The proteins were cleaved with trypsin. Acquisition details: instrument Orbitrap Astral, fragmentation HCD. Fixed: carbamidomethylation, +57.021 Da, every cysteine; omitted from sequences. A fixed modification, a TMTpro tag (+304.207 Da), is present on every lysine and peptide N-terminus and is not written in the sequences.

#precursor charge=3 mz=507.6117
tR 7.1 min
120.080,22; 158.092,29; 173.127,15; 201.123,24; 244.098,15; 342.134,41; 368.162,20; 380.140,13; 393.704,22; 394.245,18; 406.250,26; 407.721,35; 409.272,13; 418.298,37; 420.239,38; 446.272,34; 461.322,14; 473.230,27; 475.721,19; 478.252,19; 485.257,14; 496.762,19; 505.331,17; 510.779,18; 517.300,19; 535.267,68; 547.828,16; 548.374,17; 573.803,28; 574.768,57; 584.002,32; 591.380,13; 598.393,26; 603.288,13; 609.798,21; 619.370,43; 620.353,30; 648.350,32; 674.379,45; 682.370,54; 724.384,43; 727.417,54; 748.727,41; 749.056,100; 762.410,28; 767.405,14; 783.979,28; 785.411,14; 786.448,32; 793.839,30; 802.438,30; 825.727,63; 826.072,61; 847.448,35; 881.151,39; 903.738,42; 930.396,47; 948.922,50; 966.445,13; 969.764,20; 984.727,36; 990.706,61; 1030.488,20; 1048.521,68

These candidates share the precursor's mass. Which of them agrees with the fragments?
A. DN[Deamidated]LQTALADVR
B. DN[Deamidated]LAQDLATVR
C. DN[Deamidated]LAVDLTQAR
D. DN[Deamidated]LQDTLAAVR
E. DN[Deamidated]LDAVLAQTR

Candidate B.

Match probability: 0.99
What each peak is: y1-NH3 (158.09), b1 (420.24), y4 (446.27), b2 (535.27), a3 (620.35), b3 (648.35), y6 (674.38), y7-NH3 (785.41), y7 (802.44), b5 (847.45)